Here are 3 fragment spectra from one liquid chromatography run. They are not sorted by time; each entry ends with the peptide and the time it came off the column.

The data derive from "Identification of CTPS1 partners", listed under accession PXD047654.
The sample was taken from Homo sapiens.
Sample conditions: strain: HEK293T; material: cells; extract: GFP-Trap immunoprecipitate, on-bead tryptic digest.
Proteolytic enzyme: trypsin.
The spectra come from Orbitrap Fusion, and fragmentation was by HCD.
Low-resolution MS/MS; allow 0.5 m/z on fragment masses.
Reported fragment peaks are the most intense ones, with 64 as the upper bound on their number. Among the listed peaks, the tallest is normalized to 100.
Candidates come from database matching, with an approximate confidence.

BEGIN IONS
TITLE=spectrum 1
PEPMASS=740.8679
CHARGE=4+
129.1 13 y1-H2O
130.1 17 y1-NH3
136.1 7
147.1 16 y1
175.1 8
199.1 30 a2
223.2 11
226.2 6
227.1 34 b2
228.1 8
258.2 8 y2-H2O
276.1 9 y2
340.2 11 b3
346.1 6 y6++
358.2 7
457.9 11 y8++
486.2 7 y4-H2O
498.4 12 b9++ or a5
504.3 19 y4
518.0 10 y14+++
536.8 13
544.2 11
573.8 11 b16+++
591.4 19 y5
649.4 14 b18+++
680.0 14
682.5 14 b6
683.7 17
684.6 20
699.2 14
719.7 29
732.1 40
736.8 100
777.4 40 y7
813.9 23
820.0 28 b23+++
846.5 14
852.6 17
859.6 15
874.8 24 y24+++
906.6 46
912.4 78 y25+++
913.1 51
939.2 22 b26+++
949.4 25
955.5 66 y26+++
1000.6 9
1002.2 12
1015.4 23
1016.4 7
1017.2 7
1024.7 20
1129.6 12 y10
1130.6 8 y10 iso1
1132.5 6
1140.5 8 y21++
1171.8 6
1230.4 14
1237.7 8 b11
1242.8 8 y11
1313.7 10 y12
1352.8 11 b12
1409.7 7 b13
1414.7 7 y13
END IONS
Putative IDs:
  PELSVRPSELEDGHTALNTHSVSPMEK	99%
Recorded at 54.2 min

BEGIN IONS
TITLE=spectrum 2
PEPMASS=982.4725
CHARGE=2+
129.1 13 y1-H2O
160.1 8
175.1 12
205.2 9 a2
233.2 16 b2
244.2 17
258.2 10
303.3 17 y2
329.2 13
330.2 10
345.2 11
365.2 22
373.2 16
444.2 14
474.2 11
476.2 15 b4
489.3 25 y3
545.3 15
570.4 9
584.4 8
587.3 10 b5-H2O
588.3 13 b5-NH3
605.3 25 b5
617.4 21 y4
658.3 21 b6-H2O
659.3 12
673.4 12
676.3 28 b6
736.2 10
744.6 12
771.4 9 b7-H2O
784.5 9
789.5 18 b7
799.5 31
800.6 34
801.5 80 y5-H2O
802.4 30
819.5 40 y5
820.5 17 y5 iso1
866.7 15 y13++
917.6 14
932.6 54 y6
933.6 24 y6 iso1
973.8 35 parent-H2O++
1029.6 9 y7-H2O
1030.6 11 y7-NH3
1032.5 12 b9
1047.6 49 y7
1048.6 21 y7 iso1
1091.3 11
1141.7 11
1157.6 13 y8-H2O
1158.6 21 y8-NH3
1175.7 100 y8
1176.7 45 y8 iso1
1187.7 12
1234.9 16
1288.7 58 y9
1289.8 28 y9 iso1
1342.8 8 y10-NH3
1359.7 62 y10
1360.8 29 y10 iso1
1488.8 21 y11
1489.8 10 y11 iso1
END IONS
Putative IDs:
  MTDQEAIQDLW(ox)QWRK	90%
Recorded at 49.2 min

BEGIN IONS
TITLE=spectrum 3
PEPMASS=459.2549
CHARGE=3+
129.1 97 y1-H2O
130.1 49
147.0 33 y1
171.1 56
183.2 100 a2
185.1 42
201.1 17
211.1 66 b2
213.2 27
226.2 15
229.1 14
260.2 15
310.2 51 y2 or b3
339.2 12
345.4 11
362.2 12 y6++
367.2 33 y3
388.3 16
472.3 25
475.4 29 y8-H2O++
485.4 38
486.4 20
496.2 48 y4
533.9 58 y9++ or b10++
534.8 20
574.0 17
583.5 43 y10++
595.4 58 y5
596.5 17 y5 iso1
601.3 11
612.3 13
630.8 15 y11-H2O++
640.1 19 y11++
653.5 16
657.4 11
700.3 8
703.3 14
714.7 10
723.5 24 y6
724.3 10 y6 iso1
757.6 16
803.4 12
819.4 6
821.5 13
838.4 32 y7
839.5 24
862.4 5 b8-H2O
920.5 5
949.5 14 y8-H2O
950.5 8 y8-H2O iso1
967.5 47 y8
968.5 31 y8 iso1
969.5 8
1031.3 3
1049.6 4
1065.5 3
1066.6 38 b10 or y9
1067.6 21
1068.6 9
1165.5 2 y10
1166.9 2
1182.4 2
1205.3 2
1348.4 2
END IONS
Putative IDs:
  PLVVEDKVEGYK	99%
Recorded at 58.4 min